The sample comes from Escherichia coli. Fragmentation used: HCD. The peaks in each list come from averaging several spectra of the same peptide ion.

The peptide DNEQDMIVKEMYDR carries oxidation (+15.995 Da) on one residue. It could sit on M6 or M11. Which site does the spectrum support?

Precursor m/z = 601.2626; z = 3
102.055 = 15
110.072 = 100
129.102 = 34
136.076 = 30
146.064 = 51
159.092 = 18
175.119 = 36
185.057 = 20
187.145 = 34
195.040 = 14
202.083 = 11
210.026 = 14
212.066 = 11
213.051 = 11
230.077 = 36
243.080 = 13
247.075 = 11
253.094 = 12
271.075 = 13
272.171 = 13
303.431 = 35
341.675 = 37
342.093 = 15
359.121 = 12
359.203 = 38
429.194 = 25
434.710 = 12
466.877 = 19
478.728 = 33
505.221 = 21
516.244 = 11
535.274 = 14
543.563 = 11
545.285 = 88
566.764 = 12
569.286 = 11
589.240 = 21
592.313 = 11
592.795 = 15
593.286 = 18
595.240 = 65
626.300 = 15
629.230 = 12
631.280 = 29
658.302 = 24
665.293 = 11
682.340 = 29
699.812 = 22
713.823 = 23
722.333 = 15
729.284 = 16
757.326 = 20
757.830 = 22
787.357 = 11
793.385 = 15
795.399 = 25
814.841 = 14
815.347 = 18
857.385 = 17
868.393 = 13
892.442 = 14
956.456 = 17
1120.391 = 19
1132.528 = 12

The fragment evidence, y6++ at 429.194, y7++ at 478.728 and y7+ at 956.456, agrees with M11 but not with M6. Site assignment: M11 (DNEQDMIVKEM[Oxidation]YDR).

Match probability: 99%
Peaks accounted for: 175.119 = y1+, 729.284 = y5+, 857.385 = y6+, 429.194 = y6++, 956.456 = y7+, 478.728 = y7++, 535.274 = y8++, 658.302 = y10++, 722.333 = y11++, 230.077 = b2+, 359.121 = b3+, 665.293 = y5-CH4SO+, 793.385 = y6-CH4SO+, 892.442 = y7-CH4SO+, 626.300 = y10-CH4SO++, 713.823 = y11-NH3++, 212.066 = b2-H2O+, 213.051 = b2-NH3+, 342.093 = b3-NH3+, 202.083 = a2+, 102.055 = imm. E, 136.076 = imm. Y